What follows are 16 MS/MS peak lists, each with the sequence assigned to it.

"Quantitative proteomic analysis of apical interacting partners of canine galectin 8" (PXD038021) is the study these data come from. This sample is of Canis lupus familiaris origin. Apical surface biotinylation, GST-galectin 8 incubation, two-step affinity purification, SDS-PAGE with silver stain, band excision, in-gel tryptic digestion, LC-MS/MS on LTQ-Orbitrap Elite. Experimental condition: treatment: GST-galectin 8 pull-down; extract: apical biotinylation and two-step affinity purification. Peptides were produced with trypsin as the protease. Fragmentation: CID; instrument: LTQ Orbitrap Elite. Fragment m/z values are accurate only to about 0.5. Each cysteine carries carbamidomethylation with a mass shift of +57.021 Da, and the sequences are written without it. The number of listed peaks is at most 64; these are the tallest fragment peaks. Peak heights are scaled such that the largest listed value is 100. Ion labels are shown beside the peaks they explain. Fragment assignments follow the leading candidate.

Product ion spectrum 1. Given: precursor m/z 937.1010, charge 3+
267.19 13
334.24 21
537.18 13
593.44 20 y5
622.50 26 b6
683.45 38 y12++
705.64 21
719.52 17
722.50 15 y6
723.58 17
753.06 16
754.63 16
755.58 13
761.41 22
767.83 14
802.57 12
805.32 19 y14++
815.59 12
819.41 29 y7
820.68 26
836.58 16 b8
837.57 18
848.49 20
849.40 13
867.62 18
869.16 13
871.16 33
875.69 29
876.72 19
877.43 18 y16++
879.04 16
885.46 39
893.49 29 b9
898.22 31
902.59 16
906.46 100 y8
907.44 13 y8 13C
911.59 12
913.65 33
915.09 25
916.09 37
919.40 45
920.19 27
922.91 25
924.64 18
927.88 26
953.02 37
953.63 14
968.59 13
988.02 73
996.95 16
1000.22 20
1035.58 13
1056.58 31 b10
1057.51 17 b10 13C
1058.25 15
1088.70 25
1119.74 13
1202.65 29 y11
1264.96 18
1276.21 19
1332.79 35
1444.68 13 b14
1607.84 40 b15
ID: GPEPQITIGYSGEDYPQASPEM[Oxidation]EGIK (prob. 90%)
Formula: C122H185N29O45S
Intensity explained: 30%
Source protein: Neural cell adhesion molecule L1 (L1CAM, A0A8P0TCY1)
Protein's organism: Canis lupus

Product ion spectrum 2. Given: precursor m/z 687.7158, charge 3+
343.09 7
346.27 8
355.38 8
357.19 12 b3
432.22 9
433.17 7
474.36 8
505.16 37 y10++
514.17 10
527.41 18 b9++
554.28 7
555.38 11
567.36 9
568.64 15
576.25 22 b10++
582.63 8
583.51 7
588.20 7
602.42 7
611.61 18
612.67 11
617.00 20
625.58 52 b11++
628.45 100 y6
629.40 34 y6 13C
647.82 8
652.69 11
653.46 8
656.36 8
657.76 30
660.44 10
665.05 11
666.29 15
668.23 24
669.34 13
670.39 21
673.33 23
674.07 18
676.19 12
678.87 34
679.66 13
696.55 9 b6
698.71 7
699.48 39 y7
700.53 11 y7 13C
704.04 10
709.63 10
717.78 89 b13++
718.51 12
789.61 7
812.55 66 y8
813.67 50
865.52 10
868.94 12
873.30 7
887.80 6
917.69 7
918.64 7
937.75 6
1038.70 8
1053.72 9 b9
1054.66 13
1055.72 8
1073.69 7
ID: SLRPEIENNPVLAPPSLSK (prob. 90%)
Formula: C91H153N25O29
Intensity explained: 44%
Source protein: Tyrosine-protein kinase receptor (IGF1R, A0A8C0Z5V2)
Protein's organism: Canis lupus

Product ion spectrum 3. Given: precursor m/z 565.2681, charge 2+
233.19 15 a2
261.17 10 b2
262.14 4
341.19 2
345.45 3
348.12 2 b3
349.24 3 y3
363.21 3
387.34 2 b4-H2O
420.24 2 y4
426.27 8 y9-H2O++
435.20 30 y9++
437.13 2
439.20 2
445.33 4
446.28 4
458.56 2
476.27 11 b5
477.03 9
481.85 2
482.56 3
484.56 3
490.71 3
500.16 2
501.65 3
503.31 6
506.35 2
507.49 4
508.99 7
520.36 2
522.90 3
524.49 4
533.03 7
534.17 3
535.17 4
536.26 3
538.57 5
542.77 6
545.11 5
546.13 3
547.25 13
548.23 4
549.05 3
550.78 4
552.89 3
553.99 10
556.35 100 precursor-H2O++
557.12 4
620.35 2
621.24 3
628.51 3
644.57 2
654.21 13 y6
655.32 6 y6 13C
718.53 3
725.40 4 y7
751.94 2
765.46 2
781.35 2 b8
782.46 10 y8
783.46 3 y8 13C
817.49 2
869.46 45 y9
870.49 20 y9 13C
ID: LFSGASM[Oxidation]ASSR (prob. 99%)
Formula: C46H76N14O17S
Intensity explained: 62%
Source protein: Mitochondrial dicarboxylate carrier (SLC25A10, A0A8C0PPZ1)
Protein's organism: Canis lupus

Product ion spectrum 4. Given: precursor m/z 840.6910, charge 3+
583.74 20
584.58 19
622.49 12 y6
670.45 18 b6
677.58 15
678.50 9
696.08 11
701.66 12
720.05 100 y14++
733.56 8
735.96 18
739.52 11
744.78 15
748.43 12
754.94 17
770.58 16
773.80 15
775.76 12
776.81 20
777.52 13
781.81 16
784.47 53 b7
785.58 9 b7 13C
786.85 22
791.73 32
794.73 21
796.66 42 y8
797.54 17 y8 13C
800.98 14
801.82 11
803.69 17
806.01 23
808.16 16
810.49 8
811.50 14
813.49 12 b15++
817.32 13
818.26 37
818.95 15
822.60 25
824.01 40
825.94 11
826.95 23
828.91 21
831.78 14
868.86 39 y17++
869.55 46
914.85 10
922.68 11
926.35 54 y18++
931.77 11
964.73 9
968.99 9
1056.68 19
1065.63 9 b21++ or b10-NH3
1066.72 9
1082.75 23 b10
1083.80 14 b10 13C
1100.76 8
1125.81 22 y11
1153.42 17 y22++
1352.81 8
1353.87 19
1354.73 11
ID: TNPEDINPSNPTDDDVSSGSSSER (prob. 90%)
Formula: C98H154N30O48
Intensity explained: 35%
Source protein: CD44 antigen (CD44, Q28284)
Protein's organism: Canis lupus

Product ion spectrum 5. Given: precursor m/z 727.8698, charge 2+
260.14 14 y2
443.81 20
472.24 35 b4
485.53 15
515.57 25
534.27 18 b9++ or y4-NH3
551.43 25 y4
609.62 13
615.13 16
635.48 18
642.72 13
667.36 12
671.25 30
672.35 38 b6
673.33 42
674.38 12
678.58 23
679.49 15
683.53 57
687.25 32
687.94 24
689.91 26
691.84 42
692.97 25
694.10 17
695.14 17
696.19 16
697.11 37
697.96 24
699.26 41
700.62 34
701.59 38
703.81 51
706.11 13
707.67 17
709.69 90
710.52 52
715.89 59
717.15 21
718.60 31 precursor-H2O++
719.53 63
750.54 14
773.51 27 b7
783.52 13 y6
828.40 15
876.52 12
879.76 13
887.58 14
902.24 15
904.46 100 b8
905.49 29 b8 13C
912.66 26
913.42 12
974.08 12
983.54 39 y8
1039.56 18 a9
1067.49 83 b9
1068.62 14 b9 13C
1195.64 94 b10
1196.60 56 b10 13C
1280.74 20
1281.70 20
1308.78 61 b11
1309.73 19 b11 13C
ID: SRVEAETMYQIK (prob. 99%)
Formula: C62H103N17O21S
Intensity explained: 37%

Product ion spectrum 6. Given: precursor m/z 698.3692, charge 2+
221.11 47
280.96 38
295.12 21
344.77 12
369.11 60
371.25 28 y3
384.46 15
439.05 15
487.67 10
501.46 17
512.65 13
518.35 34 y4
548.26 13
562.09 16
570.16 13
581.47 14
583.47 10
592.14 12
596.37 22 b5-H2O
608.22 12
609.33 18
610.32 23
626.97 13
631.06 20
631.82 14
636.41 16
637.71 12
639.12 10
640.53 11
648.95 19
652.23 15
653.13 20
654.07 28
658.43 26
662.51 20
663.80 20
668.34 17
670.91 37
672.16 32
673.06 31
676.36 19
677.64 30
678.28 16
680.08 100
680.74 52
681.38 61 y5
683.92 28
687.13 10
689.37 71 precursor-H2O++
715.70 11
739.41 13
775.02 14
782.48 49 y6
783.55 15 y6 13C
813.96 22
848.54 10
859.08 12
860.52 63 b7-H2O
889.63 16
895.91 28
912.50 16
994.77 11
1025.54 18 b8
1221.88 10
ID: [Acetyl]-PPYTITYFPVR (prob. 99%)
Formula: C69H98N14O17
Intensity explained: 24%

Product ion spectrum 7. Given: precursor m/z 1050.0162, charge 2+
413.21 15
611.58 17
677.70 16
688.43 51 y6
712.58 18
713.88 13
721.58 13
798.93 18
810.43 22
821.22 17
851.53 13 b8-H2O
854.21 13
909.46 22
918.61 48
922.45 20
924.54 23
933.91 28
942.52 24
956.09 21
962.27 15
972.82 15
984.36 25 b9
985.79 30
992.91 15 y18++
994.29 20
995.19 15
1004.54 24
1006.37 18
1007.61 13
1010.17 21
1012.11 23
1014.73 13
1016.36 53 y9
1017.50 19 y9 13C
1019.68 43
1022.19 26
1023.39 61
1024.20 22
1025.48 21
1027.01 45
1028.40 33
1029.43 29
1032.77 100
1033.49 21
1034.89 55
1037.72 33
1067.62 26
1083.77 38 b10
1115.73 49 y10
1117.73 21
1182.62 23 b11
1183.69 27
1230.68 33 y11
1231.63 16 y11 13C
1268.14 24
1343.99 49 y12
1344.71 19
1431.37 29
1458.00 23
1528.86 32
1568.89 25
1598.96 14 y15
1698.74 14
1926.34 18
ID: DQQEAALLDVVNDGVEDLR (prob. 90%)
Formula: C87H143N25O35
Intensity explained: 23%

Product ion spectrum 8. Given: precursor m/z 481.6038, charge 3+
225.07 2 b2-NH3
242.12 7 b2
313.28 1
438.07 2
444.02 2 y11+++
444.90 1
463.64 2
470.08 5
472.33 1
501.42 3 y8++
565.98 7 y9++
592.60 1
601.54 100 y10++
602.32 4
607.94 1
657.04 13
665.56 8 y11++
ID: LQAEIETLKNQR (prob. 90%)
Formula: C61H107N19O21
Intensity explained: 80%

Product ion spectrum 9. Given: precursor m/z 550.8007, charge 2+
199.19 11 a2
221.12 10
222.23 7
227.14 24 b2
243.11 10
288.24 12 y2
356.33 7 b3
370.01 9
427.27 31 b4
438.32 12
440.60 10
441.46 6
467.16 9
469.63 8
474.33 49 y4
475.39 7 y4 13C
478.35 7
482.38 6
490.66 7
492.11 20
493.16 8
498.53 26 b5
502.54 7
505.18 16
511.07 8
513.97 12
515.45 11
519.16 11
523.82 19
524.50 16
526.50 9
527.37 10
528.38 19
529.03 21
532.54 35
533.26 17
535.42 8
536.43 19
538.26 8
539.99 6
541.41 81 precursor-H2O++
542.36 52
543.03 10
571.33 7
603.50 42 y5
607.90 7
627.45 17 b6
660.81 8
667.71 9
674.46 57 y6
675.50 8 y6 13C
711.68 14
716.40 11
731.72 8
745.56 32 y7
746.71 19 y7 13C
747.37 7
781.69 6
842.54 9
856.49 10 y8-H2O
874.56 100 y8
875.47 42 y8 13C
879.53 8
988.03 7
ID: ILEAAEGEIR (prob. 99%)
Formula: C47H81N13O17
Intensity explained: 51%
Source protein: Multidrug resistance-associated protein 1 (ABCC3, A0A8C0NRM3)
Protein's organism: Canis lupus

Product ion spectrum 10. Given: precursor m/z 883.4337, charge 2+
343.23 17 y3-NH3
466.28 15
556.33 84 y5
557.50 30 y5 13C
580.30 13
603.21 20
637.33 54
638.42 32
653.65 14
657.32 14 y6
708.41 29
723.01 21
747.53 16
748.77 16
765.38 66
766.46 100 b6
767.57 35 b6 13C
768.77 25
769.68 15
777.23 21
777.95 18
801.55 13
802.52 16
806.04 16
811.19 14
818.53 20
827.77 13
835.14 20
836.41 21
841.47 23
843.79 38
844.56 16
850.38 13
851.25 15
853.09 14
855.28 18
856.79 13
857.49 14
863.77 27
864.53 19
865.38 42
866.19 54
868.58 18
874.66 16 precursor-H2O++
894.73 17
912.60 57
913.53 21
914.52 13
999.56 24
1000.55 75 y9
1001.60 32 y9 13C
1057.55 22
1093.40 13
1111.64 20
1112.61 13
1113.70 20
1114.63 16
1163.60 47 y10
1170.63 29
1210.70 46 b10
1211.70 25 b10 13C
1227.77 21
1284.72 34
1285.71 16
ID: IVQDFYDPMTPVNAR (prob. 90%)
Formula: C79H120N20O24S
Intensity explained: 31%

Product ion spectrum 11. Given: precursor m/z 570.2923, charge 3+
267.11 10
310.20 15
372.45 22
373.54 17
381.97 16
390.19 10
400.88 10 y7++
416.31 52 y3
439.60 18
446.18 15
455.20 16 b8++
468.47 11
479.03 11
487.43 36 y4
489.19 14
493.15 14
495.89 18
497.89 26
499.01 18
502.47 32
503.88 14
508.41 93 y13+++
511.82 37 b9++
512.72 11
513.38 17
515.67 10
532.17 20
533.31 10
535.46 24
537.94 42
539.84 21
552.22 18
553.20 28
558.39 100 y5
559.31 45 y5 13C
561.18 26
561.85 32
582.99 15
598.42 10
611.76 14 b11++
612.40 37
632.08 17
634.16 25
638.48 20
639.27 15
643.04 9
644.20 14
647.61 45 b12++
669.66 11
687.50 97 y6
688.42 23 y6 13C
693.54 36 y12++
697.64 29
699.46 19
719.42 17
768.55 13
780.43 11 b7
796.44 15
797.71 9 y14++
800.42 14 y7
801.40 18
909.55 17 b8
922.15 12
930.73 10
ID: DAHAKQEELEAALQR (prob. 99%)
Formula: C71H117N23O26
Intensity explained: 44%
Source protein: Keratin, type II cytoskeletal 7 (KRT86, A0A8I3PV96)
Protein's organism: Canis lupus

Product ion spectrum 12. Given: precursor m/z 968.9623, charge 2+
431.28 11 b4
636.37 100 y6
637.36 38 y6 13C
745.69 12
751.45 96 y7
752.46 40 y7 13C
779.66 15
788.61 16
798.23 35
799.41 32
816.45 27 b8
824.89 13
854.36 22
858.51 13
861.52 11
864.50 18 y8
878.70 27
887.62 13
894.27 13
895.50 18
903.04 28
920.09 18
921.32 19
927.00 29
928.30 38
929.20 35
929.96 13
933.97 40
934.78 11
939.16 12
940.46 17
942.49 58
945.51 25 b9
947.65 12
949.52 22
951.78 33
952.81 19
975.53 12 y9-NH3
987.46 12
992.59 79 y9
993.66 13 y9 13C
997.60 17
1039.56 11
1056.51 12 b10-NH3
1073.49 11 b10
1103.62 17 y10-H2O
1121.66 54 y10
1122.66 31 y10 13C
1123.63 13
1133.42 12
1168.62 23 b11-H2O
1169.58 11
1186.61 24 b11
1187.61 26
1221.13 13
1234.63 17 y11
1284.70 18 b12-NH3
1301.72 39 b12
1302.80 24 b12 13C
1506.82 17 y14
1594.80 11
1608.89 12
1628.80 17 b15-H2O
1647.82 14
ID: DDLSGTNLEQIDPTFGSK (prob. 90%)
Formula: C82H129N21O33
Intensity explained: 49%

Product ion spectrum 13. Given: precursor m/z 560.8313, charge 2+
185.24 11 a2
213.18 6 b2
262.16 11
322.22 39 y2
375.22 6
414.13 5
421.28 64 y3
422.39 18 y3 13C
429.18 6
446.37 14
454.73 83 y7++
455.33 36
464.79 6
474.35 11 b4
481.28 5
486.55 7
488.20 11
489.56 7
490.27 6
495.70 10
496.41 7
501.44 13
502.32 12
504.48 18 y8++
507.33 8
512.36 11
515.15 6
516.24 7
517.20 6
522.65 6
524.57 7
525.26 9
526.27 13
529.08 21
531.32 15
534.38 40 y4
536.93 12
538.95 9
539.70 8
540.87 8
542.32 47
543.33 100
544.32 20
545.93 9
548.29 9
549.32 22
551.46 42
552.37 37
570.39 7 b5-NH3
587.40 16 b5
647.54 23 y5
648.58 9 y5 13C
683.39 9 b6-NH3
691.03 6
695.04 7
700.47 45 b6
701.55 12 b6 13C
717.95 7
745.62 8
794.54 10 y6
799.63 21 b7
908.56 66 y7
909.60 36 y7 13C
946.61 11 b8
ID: LVNM[Oxidation]LIVFR (prob. 99%)
Formula: C52H89N13O12S
Intensity explained: 47%

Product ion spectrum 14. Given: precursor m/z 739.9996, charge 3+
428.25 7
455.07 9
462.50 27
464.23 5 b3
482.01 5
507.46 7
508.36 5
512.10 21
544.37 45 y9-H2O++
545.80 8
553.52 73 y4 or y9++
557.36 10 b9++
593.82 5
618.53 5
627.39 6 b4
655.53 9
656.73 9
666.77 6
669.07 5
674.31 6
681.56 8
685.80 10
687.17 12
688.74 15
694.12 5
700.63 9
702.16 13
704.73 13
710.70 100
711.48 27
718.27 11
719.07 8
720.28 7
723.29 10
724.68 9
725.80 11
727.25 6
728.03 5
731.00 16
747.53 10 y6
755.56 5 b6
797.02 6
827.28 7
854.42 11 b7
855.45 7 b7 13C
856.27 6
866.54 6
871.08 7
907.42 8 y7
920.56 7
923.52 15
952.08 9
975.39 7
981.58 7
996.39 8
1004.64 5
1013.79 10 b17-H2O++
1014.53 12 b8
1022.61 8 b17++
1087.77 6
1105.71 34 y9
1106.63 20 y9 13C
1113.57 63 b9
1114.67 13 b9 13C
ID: HYYYAGVCVPTCPPNTYR (prob. 98%)
Formula: C100H140N26O28S2
Intensity explained: 39%
Source protein: Tyrosine-protein kinase receptor (IGF1R, A0A8C0Z5V2)
Protein's organism: Canis lupus

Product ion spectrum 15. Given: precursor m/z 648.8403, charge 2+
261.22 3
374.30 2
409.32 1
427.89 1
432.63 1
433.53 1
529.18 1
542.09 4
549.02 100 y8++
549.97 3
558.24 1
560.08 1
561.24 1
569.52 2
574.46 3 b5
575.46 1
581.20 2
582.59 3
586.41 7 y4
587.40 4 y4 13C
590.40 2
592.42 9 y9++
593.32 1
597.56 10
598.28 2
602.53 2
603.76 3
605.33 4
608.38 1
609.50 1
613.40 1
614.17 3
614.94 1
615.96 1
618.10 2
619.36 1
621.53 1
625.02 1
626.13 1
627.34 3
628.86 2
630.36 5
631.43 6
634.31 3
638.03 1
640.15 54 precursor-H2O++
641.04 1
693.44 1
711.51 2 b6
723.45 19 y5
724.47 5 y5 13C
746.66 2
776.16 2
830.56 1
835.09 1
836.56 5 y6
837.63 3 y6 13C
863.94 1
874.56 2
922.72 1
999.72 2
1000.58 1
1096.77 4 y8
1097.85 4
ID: LSPYIHYTFR (prob. 99%)
Formula: C63H89N15O15
Intensity explained: 66%
Source protein: Neural cell adhesion molecule L1 (L1CAM, A0A8P0TCY1)
Protein's organism: Canis lupus

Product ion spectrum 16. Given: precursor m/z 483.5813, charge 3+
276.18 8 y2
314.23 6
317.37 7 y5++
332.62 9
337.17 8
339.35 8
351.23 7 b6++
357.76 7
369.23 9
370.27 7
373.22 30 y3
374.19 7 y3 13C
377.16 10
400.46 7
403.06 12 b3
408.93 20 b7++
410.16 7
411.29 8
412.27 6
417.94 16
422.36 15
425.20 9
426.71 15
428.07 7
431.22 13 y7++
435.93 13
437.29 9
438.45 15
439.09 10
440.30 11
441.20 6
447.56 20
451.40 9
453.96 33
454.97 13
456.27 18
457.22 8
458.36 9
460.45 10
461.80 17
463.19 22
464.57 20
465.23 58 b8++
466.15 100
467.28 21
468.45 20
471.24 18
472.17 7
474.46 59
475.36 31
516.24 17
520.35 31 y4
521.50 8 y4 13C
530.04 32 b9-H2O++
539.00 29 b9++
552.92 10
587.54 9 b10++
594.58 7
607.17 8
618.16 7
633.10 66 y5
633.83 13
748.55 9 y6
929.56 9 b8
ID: KNCGQLDIFPTR (prob. 99%)
Formula: C62H101N19O19S
Intensity explained: 33%